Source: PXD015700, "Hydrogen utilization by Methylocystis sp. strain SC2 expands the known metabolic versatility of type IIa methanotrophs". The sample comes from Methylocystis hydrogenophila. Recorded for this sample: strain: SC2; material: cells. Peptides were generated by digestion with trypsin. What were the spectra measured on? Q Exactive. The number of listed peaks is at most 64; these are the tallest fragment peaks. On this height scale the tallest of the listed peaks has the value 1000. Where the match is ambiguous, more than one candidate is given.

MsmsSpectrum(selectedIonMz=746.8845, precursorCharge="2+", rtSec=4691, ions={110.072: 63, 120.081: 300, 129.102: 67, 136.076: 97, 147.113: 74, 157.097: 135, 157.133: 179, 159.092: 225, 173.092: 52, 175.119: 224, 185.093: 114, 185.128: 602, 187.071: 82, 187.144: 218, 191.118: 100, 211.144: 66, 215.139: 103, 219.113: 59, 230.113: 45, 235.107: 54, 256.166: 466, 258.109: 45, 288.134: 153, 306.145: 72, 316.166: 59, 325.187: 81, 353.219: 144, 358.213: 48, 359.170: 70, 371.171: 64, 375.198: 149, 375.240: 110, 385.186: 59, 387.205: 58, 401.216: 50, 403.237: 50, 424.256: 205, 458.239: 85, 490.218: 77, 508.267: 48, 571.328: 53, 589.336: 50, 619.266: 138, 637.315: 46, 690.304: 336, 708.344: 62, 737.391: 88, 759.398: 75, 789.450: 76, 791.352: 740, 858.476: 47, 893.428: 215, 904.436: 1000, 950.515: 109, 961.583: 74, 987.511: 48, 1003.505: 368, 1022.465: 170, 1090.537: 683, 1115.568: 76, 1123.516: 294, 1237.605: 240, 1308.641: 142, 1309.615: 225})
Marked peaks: Imm-F 120.081; a2+ 157.133; internal TA 173.092; y1+ 175.119; b2+ 185.128; internal DA 187.071; internal LT-CO 187.144; internal AF-CO 191.118; internal LT 215.139; internal AF 219.113; internal FS 235.107; b3+ 256.166; internal AFS-H2O 288.134; internal AFS 306.145; y3+ 375.198; a4+ 375.240; b4+ 403.237; b6-H2O+ 571.328; b6+ 589.336; y5+ 619.266; y6+ 690.304; y7+ 791.352; y8+ 904.436; y9+ 1003.505; y10+ 1090.537; y11+ 1237.605; y12+ 1308.641
First choice: LAAFSVLTAEDAER (0.99)
Monoisotopic mass: 1491.7569 Da; Matched intensity: 65%; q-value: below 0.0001